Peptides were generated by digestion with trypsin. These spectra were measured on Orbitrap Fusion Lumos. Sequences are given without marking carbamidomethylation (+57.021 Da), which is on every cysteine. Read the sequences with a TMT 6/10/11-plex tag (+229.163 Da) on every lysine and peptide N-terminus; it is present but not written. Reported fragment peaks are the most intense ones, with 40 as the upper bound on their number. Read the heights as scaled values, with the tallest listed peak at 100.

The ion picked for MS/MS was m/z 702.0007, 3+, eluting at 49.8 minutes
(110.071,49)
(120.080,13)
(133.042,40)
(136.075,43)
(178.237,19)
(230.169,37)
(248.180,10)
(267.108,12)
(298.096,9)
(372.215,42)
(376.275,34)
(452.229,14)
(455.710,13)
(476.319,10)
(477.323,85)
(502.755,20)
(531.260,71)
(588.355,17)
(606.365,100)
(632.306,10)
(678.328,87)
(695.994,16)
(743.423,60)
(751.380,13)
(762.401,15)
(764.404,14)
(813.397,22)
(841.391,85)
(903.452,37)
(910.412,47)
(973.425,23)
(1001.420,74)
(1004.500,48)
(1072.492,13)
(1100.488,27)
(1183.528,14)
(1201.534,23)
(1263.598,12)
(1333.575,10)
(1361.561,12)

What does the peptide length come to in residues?
It contains 13 residues.

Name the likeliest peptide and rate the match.
GEDFYCVTCHETK
How sure: near certain, 99%
Lower-ranked matches: none

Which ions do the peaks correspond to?
376.28 is y1, 477.32 is y2, 606.37 is y3, 743.42 is y4, 372.22 is y4^2, 903.45 is y5, 452.23 is y5^2, 1004.50 is y6, 502.76 is y6^2, 1263.60 is y8, 632.31 is y8^2, 531.26 is b3, 678.33 is b4, 841.39 is b5, 1001.42 is b6, 1100.49 is b7, 1201.53 is b8, 1361.56 is b9, 588.36 is y3-18, 1183.53 is b8-18, 813.40 is a5, 973.43 is a6, 1072.49 is a7, 1333.58 is a9, 695.99 is p-18^3, 267.11 is int(HE), 298.10 is int(CH), 110.07 is immonium H, 120.08 is immonium F, 133.04 is immonium C(cam), 136.08 is immonium Y, 230.17 is tag ion

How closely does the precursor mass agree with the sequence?
Calculated m/z 702.0008 implies an error of -0.2 ppm.